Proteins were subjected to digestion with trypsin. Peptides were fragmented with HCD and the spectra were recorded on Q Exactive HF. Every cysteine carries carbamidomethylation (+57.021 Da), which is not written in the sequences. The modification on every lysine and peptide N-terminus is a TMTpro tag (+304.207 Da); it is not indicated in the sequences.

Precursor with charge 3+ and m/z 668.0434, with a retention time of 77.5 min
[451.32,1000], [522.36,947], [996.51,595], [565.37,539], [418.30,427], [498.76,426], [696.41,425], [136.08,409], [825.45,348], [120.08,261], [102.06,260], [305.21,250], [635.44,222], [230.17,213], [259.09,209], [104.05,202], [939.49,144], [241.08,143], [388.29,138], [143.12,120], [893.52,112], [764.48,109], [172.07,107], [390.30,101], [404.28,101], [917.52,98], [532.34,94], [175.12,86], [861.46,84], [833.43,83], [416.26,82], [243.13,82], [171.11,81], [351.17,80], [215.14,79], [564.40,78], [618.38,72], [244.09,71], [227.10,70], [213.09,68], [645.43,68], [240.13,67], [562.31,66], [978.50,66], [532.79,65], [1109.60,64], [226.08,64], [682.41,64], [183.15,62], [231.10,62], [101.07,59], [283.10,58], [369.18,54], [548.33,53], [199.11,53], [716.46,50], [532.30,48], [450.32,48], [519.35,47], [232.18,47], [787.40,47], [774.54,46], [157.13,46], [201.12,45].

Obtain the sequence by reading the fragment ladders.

The neutral mass calculated from the precursor m/z 668.0434 and charge 3+ is 2001.108 Da.

The y series goes from the C-terminus, and its starting value is water plus a proton (19.018):
y1 451.32: +432.30 = K(+304.21)
y2 522.36: +71.04 = A
y3 635.44: +113.08 = L/I
y4 764.48: +129.04 = E
y5 893.52: +129.04 = E
The whole peptide (MH+) lies 1108.60 above the last y ion, matching residues left unassigned

The b series is read from the N-terminus and starts from a proton (1.007):
b1 418.30: +417.29 = L/I with the terminal +304.21
b2 565.37: +147.07 = F
b3 696.41: +131.04 = M
b4 825.45: +129.04 = E
b5 939.49: +114.04 = N
b6 996.51: +57.02 = G
b7 1109.60: +113.09 = L/I

Calculated mass 2001.110 Da; matched peptide LFMENGIEELAK. These steps cannot tell L from I.

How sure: confident, 99%
Labelled peaks: immonium E = 102.06; immonium M = 104.05; immonium F = 120.08; internal GI-CO = 143.12; internal GI = 171.11; internal NG = 172.07; internal IE-CO = 215.14; internal EN-H2O = 226.08; internal EE-CO = 231.10; internal EE-H2O = 241.08; internal IE = 243.13; internal EN = 244.09; internal EE = 259.09; tag ion = 305.21; a1+ = 390.30; b1+ = 418.30; y1+ = 451.32; y2+ = 522.36; b2+ = 565.37; y3+ = 635.44; b3+ = 696.41; y4+ = 764.48; b4+ = 825.45; y5+ = 893.52; b5+ = 939.49; b6-H2O+ = 978.50; b6+ = 996.51; b7+ = 1109.60